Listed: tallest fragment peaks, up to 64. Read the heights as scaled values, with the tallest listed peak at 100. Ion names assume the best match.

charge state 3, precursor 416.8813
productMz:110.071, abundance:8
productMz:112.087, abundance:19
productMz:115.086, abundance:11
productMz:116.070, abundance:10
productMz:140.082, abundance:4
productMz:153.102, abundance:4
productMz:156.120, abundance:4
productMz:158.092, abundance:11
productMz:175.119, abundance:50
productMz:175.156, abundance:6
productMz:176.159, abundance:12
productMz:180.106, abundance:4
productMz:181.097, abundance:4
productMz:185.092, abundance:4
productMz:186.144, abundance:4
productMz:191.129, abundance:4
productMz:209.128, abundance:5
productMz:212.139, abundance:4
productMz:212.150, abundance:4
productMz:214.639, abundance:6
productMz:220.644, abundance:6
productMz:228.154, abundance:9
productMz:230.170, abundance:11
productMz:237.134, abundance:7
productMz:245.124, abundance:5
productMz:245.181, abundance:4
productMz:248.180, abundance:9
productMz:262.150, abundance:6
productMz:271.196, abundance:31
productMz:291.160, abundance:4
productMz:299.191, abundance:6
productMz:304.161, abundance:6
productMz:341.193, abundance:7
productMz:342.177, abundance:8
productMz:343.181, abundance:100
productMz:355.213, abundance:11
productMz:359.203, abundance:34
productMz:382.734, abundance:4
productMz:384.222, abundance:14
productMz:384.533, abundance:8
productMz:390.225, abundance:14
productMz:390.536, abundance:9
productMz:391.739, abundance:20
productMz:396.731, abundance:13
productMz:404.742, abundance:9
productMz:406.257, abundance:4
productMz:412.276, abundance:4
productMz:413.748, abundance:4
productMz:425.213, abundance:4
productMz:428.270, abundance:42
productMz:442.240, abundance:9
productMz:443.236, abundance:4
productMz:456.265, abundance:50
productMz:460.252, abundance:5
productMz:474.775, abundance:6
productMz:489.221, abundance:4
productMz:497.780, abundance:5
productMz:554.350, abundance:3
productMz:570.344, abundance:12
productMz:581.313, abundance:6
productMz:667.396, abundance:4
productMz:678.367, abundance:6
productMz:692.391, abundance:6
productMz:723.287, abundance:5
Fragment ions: R-NH3 immonium 112.09 | y1-NH3+ 158.09 | y1+ 175.12 | y3++ 180.11 | tag ion 230.17 | y3-H2O+ 341.19 | y3-NH3+ 342.18 | y3+ 359.20 | precursor-H3PO4+++ 384.22 | b5-H3PO4++ 396.73
Hits:
- [TMT6plex]-T[Phospho]PPRESPR - 90%
Mass error: -0.5 ppm | Share of listed intensity explained: 24% | Protein's organism: Homo sapiens | Measured neutral mass: 1247.622 Da | Order taken from the database: T1-E5, S6-P7

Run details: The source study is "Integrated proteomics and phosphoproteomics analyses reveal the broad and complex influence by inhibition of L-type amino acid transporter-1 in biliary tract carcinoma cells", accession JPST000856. Sample organism: Homo sapiens. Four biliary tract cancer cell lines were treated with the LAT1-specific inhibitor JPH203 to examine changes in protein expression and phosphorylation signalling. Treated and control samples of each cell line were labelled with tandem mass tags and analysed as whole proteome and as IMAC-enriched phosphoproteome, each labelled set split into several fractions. Enzyme: trypsin. The instrument was Q Exactive.